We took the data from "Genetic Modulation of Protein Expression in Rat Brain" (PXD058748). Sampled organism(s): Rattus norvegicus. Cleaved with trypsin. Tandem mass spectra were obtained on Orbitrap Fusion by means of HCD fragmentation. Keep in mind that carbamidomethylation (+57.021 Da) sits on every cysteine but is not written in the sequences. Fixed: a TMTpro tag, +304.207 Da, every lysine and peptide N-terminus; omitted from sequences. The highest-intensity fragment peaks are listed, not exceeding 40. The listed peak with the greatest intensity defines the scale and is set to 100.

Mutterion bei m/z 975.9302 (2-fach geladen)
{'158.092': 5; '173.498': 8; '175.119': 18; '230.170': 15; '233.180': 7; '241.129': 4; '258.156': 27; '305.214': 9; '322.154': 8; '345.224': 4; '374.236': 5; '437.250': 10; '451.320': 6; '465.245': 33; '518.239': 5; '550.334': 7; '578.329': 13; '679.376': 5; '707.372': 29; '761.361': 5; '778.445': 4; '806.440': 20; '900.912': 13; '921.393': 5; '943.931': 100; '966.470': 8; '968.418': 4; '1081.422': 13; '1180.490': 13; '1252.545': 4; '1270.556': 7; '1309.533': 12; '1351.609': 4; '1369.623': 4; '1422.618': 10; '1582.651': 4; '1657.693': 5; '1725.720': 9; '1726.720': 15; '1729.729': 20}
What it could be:
* CIEVCCGSVMEM[Oxidation]R	90%
* CIEVCCGSVM[Oxidation]EMR	10%
Positional isomers that this scan does not fully resolve.
Backbone bonds with an ion: 9 of 12
Observed mass: 1949.846 Da
Residues whose order the peaks leave open: C6-S8, M10-E11
Identified fragments for the first candidate: 943.93 p-CH4SO++, 465.25 b1, 707.37 b3, 258.16 y2-CH4SO, 806.44 b4, 175.12 y1, 1180.49 y10-CH4SO, 578.33 b2, 1081.42 y9-CH4SO, 1309.53 y11-CH4SO, 437.25 a1, 1422.62 y12-CH4SO, 305.21 intact tag, 966.47 b5, 322.15 y2, 550.33 a2, 1270.56 b8, 921.39 y8-CH4SO, 679.38 a3, 158.09 y1-NH3, 761.36 y7-CH4SO, 518.24 y4-CH4SO, 1252.55 b8-H2O, 1351.61 b9-H2O, 778.45 a4, 1369.62 b9